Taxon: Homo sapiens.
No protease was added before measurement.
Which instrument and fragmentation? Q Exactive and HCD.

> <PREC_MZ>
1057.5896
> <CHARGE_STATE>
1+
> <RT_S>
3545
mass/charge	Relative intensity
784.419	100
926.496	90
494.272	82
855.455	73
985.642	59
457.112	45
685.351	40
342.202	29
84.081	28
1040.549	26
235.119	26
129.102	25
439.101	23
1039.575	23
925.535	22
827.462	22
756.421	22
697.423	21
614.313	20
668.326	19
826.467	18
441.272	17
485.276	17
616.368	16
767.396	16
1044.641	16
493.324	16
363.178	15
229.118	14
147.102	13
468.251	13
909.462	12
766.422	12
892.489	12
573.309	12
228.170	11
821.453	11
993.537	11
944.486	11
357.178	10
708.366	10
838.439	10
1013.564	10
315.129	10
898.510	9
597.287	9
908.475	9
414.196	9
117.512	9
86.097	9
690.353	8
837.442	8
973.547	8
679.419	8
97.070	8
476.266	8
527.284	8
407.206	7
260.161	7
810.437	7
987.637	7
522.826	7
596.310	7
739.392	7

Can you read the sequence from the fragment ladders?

For the precursor at m/z 1057.5896 in charge state 1+, the neutral mass is 1056.582 Da.

b ladder as read from the N-terminus, with a proton (1.007) as the base:
b? 485.276: +484.269 = residues left unassigned
b? 614.313: +129.037 = E
b? 685.351: +71.038 = A
b? 784.419: +99.068 = V
b? 855.455: +71.036 = A
b? 926.496: +71.041 = A
Final b -> MH+ less water: 113.08 = L/I

Result: {484.269}EAVAAL, incomplete where a mass is shown. I and L are not distinguished.

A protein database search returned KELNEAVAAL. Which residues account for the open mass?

KELN weighs 484.265, for the gap of 484.269.
The peptide's calculated mass is 1056.582 Da.

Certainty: 99%
Fragment matches: b7 (784.419) | b9 (926.496) | b8 (855.455) | b6 (685.351) | K-NH3 immonium (84.081) | p-H2O (1039.575) | a8 (827.462) | a7 (756.421) | b5 (614.313) | b6-NH3 (668.326) | b4 (485.276) | b7-NH3 (767.396) | b9-NH3 (909.462) | int. ELN (357.178) | int. NEA (315.129) | b5-NH3 (597.287) | b9-H2O (908.475) | int. NEAV (414.196) | L/I immonium (86.097) | b8-H2O (837.442)